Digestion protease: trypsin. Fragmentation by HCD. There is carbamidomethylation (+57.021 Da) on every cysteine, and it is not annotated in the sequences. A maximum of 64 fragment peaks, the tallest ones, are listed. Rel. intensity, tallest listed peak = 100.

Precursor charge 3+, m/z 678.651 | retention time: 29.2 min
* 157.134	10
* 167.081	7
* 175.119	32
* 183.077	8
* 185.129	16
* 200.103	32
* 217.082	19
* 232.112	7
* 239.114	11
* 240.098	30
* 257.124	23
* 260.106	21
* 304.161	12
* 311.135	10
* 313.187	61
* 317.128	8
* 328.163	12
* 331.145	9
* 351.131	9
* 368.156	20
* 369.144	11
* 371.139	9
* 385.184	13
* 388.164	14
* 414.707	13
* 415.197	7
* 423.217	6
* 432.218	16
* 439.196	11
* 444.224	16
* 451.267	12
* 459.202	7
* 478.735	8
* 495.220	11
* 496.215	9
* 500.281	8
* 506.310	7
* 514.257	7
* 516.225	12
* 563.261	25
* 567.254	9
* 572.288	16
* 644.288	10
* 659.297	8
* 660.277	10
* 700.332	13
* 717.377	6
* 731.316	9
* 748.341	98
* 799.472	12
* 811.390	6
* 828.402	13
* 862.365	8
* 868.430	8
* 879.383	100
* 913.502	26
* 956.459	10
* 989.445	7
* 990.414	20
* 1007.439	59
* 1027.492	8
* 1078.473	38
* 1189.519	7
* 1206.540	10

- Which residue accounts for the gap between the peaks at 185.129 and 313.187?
  Gap of 128.058 observed, consistent with residue mass 128.059 for glutamine (Q).

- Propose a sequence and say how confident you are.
  IAQMQQQQAQMANMQER
Certainty: confident

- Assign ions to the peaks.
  {"y7": 879.383, "y6": 748.341, "b3": 313.187, "y8": 1007.439, "y9": 1078.473, "y1": 175.119, "internal AQ": 200.103, "y4": 563.261, "internal QQ": 257.124, "internal QM": 260.106, "y8-NH3": 990.414, "b4": 444.224, "b2": 185.129, "b5": 572.288, "y3": 432.218, "internal QMQ": 388.164, "b7": 828.402, "b6": 700.332, "internal QQQ": 385.184, "internal QMQQ": 516.225, "y2": 304.161, "internal QQA": 328.163, "y8-H2O^2": 495.220, "y5-NH3": 660.277, "b8": 956.459, "a2": 157.134, "y10": 1206.540, "internal AQM": 331.145, "y6-NH3": 731.316, "internal MAN": 317.128, "y7-NH3": 862.365, "y5-H2O": 659.297, "b9": 1027.492, "internal QM-CO": 232.112, "y3-NH3": 415.197, "y8-H2O": 989.445, "internal AQMQ": 459.202, "y10-NH3": 1189.519, "b7-NH3": 811.390}

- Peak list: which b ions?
  b2, b3, b4, b5, b6, b7, b8 and b9.

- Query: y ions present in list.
  y1, y2, y3, y4, y6, y7, y8, y9 and y10.

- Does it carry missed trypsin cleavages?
  Zero missed sites.